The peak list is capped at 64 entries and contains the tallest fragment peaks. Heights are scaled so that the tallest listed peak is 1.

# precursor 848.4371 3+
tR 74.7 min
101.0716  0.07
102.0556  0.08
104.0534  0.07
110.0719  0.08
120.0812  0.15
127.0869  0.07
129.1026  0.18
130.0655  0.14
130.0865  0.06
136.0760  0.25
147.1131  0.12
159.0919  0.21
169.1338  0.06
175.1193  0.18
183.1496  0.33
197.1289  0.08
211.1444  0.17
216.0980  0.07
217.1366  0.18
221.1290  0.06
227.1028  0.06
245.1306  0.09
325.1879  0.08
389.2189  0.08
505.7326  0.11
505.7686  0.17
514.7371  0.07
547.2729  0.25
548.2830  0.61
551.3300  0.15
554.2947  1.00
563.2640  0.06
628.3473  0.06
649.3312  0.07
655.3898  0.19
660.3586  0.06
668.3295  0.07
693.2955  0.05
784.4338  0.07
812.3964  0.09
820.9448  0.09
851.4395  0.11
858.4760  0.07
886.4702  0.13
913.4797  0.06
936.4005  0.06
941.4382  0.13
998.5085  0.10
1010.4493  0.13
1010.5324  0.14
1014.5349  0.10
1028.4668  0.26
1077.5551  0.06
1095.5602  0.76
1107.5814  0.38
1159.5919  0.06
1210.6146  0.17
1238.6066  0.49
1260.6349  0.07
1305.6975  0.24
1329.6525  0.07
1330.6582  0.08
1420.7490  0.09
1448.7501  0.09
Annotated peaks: 1095.5602 (y10); 548.2830 (b4); 1238.6066 (b10); 183.1496 (int(PL-CO)); 1028.4668 (b8); 136.0760 (Y immonium); 1305.6975 (y12); 129.1026 (y1-H2O); 1210.6146 (a10); 211.1444 (int(PL)); 120.0812 (F immonium); 551.3300 (y5); 941.4382 (b7); 1010.4493 (b8-H2O); 147.1131 (y1); 851.4395 (y8); 505.7326 (b8-H2O^2); 998.5085 (y9); 1420.7490 (a12); 812.3964 (b6); 245.1306 (int(PF)); 1448.7501 (b12); 110.0719 (H immonium); 102.0556 (E immonium); 668.3295 (b11^2); 649.3312 (b5); 101.0716 (Q immonium); 514.7371 (b8^2); 130.0865 (y1-NH3); 1077.5551 (y10-H2O); 563.2640 (b9^2)
Plausible peptides:
- RVYETYESPLPIPFGQDHGPLK - confident
Organism: Homo sapiens
Observed mass: 2542.289 Da

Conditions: The sample material stems from Homo sapiens. The sample was digested using trypsin. Fragmentation | HCD.